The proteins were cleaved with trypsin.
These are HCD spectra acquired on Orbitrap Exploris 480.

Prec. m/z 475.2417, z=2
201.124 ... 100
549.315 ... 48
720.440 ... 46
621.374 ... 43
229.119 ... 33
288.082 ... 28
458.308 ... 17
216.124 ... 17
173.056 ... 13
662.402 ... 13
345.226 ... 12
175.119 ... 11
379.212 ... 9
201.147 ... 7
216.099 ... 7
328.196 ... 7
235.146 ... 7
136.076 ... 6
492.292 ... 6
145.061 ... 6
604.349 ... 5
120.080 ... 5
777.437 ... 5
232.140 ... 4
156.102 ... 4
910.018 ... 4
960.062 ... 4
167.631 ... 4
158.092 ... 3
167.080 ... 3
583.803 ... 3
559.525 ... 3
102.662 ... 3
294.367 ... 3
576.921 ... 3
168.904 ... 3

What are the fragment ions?
ion	m/z
Imm-F	120.080
a2	145.061
y1-NH3	158.092
b2	173.056
y1	175.119
y2	232.140
b3	288.082
y3	379.212
y4	492.292
y5	549.315
y6	662.402
y7	777.437

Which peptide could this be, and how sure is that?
{"DGDLGLFGR": "99%"}

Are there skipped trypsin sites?
The peptide contains none.

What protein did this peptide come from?
peptidylprolyl isomerase (BV898_00159, A0A1W0XEX1, Hypsibius exemplaris), residues 110 to 118.